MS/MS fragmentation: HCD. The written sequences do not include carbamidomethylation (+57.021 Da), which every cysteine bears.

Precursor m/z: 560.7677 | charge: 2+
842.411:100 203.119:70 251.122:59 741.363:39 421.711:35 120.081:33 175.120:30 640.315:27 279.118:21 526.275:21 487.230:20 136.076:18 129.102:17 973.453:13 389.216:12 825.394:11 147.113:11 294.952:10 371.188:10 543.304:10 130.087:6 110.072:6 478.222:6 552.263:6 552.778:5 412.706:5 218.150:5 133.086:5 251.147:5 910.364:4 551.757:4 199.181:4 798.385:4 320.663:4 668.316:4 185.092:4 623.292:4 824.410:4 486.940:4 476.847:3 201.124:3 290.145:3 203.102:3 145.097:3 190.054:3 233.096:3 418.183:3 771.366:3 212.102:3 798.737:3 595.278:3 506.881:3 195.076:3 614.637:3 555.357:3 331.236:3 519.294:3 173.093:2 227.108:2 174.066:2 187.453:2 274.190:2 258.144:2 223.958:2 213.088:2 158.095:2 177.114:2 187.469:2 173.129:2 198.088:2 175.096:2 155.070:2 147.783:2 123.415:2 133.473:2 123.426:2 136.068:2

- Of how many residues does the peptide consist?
  9 amino acid residues.

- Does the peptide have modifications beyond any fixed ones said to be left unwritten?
  Negative.

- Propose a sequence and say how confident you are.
  FMTTNHVDR - confident

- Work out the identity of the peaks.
  110.07 is H immonium; 120.08 is F immonium; 158.10 is y1-NH3; 175.12 is y1; 185.09 is internal TT-H2O; 203.10 is internal TT; 233.10 is internal MT; 251.12 is a2; 279.12 is b2; 290.15 is y2; 320.66 is y5 2+; 371.19 is y6 2+; 389.22 is y3; 412.71 is y7-H2O 2+; 421.71 is y7 2+; 478.22 is y8-H2O 2+; 487.23 is y8 2+; 526.28 is y4; 551.76 is precursor-H2O 2+; 552.26 is precursor-H2O 2+ 13C; 623.29 is y5-NH3; 640.32 is y5; 741.36 is y6; 824.41 is y7-H2O; 825.39 is y7-NH3; 842.41 is y7; 973.45 is y8

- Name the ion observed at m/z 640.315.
  The annotation at m/z 640.315 is y5, which stands for the last 5 residues (NHVDR), charge 1+.